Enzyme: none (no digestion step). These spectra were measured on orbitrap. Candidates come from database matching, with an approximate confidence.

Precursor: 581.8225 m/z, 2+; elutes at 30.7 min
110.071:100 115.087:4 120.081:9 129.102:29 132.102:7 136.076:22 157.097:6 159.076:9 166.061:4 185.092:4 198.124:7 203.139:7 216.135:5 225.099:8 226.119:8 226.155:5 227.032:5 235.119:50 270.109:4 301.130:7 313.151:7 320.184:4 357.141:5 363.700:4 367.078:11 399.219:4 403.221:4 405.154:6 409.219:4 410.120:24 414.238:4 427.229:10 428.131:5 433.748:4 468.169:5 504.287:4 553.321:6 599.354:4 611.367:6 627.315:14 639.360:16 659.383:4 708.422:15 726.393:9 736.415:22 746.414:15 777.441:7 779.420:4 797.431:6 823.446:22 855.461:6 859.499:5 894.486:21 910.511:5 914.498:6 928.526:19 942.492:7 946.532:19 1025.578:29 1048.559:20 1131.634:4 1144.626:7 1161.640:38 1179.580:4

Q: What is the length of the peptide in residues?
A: Its length is 10 residues.

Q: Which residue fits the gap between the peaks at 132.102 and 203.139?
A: The gap is 71.037, which matches alanine (A), residue mass 71.037.

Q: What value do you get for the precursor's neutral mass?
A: 1161.630 Da, from (m/z − 1.00728) × 2.

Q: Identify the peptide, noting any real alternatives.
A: HPPKLYHSAL, probability 99%

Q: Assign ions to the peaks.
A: 110.07: imm(H) | 132.10: y1 | 136.08: imm(Y) | 203.14: y2 | 235.12: b2 | 409.22: y4-H2O | 427.23: y4 | 504.29: y9-H2O++ | 599.35: PPKLY internal | 639.36: PKLYH internal | 708.42: a6 | 726.39: PKLYHS internal | 736.42: b6 | 855.46: b7-H2O | 910.51: y8-H2O | 928.53: y8 | 942.49: b8-H2O | 1025.58: y9

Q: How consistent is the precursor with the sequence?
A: From the calculated m/z, 581.8220, an error of +0.8 ppm follows.

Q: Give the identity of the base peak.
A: The ion imm(H) gives the peak at m/z 110.071; it corresponds to the immonium ion of histidine.